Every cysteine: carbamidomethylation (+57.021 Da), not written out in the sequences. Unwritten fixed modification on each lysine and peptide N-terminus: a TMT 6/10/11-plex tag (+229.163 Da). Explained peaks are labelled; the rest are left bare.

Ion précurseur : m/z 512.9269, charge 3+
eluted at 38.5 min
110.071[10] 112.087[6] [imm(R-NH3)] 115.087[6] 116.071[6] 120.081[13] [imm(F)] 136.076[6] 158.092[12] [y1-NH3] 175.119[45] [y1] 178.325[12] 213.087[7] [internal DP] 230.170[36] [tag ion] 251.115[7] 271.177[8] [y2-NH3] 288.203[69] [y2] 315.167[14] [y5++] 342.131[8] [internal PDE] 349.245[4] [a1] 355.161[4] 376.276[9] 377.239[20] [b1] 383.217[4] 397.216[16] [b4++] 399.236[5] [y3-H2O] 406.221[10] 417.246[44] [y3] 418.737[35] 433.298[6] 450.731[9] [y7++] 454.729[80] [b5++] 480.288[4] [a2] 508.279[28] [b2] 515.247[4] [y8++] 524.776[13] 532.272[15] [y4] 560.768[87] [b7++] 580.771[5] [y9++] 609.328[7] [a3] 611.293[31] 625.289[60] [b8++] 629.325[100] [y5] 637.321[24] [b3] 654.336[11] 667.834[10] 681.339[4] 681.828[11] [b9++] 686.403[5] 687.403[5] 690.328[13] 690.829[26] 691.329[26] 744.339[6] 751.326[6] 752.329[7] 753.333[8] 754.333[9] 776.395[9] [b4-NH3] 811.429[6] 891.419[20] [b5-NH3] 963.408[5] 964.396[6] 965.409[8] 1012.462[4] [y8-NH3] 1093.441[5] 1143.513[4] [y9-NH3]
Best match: FMERDPDELR
Confidence: 0.99
Other contenders: none found
Mods: only the fixed ones | Chemical formula: C63[13C]4H106N17[15N]O21S | Precursor error: -1.1 ppm | Explained intensity: 71% | Bonds covered: 9 of 9 | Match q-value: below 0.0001 | Precursor neutral mass: 1535.759 Da | Order not shown by the fragments: none

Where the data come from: The sample was prepared from Homo sapiens. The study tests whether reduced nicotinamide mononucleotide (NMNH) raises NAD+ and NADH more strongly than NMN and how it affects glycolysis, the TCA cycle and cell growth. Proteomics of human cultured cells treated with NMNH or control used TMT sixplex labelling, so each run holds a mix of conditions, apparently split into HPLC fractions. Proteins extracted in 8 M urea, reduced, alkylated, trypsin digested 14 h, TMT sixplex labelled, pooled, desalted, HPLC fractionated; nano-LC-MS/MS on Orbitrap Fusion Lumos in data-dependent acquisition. The digest was prepared with trypsin. Spectra from Orbitrap Fusion Lumos, fragmentation method HCD.